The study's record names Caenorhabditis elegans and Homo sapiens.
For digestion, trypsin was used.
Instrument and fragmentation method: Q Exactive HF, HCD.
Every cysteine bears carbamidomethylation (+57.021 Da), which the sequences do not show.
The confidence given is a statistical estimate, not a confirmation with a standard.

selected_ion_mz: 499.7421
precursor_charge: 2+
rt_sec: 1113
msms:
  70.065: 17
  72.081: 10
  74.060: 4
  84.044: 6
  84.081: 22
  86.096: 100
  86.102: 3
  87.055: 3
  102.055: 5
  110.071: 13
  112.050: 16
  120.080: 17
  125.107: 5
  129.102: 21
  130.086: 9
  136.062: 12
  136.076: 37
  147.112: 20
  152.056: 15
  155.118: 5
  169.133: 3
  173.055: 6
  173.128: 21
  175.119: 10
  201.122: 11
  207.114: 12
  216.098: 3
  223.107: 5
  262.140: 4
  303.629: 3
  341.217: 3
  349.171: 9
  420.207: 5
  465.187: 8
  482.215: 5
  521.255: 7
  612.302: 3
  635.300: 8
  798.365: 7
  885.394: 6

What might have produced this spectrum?
LSYNTASN(+0.98)K [0.99]

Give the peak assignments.
147.112 y1 | 262.140 y2 | 349.171 y3 | 420.207 y4 | 521.255 y5 | 635.300 y6 | 798.365 y7 | 885.394 y8 | 201.122 b2 | 129.102 y1-H2O | 130.086 y1-NH3 | 173.128 a2 | 216.098 int. NT | 74.060 imm. T | 84.081 imm. K-NH3 | 86.096 imm. L/I | 87.055 imm. N | 136.076 imm. Y

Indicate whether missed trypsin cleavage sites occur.
None present.

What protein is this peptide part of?
Large ribosomal subunit protein eL34 (RPL34, P49207, Homo sapiens), residues 11 to 19.